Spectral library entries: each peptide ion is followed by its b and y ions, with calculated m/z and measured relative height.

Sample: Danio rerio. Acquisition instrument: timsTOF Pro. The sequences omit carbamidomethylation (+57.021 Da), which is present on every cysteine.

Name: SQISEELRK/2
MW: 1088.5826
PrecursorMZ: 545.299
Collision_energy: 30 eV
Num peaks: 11
216.098 55 b2+
303.214 24 y2+
329.182 56 b3+
416.214 20 b4+
416.298 100 y3+
545.257 22 b5+
545.341 40 y4+
674.383 13 y5+
761.415 68 y6+
874.499 12 y7+
1002.558 4 y8+

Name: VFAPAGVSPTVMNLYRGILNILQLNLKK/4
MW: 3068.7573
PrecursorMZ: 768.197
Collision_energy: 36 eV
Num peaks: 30
247.144 100 b2+
275.208 48 y2+
318.181 86 b3+
388.292 10 y3+
415.234 44 b4+
428.784 61 y7++
485.326 12 y8++
502.335 41 y4+
542.348 32 y9++
543.293 35 b6+
615.419 73 y5+
642.361 81 b7+
729.393 19 b8+
743.477 41 y6+
826.446 40 b9+
843.525 28 y14++
856.561 75 y7+
900.067 53 y15++
957.088 42 y16++
969.646 51 y8+
1022.609 10 y17++
1026.562 29 b11+
1051.067 63 b20++
1072.143 45 y18++
1083.688 31 y9+
1122.667 27 y19++
1171.193 42 y20++
1214.709 72 y21++
1264.243 11 y22++
1292.754 43 y23++

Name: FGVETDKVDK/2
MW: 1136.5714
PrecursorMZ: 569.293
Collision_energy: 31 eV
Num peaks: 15
205.097 7 b2+
262.140 23 y2+
304.166 58 b3+
361.208 33 y3+
433.208 14 b4+
489.303 100 y4+
604.330 54 y5+
649.283 38 b6+
705.378 67 y6+
777.378 21 b7+
834.420 92 y7+
876.446 30 b8+
933.489 31 y8+
990.510 64 y9+
991.473 7 b9+

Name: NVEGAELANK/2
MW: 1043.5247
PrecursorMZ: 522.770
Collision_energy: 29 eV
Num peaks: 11
214.119 41 b2+
261.156 25 y2+
332.193 100 y3+
343.161 29 b3+
445.277 33 y4+
471.220 54 b5+
574.320 13 y5+
645.357 26 y6+
702.378 13 y7+
831.421 20 y8+
930.489 5 y9+

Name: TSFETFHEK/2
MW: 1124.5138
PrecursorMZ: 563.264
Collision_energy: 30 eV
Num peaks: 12
276.155 8 y2+
336.155 19 b3+
413.214 100 y3+
465.198 24 b4+
560.283 42 y4+
661.330 87 y5+
713.314 41 b6+
790.373 44 y6+
850.373 14 b7+
937.441 74 y7+
979.416 16 b8+
1024.473 25 y8+

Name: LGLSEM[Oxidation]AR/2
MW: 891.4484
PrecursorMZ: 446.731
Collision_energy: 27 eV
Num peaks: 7
246.156 83 y2+
371.229 27 b4+
393.191 59 y3+
522.234 93 y4+
609.266 100 y5+
722.350 25 y6+
779.372 70 y7+

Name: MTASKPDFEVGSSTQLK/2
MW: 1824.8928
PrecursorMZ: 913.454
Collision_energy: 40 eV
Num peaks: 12
304.133 80 b3+
391.165 41 b4+
489.303 30 y4+
519.260 23 b5+
576.335 59 y5+
663.367 100 y6+
720.389 86 y7+
819.457 82 y8+
1007.450 20 b9+
1095.568 55 y10+
1106.519 61 b10+
1307.648 75 y12+

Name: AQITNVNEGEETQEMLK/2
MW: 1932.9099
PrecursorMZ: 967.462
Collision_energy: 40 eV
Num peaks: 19
200.103 100 b2+
260.197 85 y2+
313.187 77 b3+
391.237 43 y3+
414.235 48 b4+
520.280 42 y4+
528.278 53 b5+
627.346 75 b6+
648.339 20 y5+
741.389 65 b7+
749.386 63 y6+
870.432 17 b8+
878.429 77 y7+
927.453 35 b9+
1007.471 20 y8+
1056.496 17 b10+
1064.493 32 y9+
1193.535 15 y10+
1307.578 32 y11+

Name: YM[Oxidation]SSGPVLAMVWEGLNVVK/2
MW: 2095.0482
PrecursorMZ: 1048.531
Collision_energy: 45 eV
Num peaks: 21
246.181 66 y2+
311.106 80 b2+
345.250 52 y3+
398.138 86 b3+
459.293 80 y4+
485.170 82 b4+
542.192 18 b5+
572.377 82 y5+
629.398 36 y6+
639.244 16 b6+
738.313 43 b7+
758.441 59 y7+
851.397 39 b8+
922.434 50 b9+
944.520 41 y8+
1043.588 73 y9+
1053.474 55 b10+
1152.543 41 b11+
1174.629 38 y10+
1245.666 77 y11+
1358.750 100 y12+

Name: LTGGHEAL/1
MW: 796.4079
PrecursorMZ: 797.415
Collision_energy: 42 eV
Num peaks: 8
329.182 7 b4+
332.182 6 y3+
466.241 100 b5+
469.241 60 y4+
583.283 18 y6+
595.283 70 b6+
666.321 73 b7+
684.331 12 y7+

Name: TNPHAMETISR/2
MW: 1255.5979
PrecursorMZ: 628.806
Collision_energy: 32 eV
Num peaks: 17
216.098 20 b2+
262.151 13 y2+
313.151 22 b3+
375.235 22 y3+
450.210 36 b4+
476.283 38 y4+
521.247 37 b5+
605.325 43 y5+
652.287 23 b6+
736.366 29 y6+
781.330 4 b7+
807.403 100 y7+
882.377 13 b8+
944.462 23 y8+
995.461 15 b9+
1041.515 31 y9+
1082.494 19 b10+

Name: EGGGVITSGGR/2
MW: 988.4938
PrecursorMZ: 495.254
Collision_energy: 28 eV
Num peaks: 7
376.194 72 y4+
477.242 72 y5+
590.326 100 y6+
689.394 71 y7+
758.368 66 b9+
803.437 50 y9+
860.458 62 y10+

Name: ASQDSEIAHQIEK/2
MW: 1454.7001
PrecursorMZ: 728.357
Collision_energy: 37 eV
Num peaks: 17
276.155 29 y2+
389.239 62 y3+
402.162 11 b4+
489.194 40 b5+
517.298 60 y4+
618.237 33 b6+
654.357 100 y5+
725.394 50 y6+
731.321 38 b7+
802.358 9 b8+
838.478 50 y7+
939.417 41 b9+
967.521 29 y8+
1054.553 41 y9+
1067.475 54 b10+
1169.580 20 y10+
1180.559 19 b11+

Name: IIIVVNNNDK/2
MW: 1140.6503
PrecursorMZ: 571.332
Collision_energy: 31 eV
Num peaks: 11
227.175 16 b2+
262.140 15 y2+
340.259 8 b3+
376.183 25 y3+
439.328 11 b4+
490.226 26 y4+
604.269 65 y5+
703.337 100 y6+
802.405 43 y7+
915.489 54 y8+
1028.573 6 y9+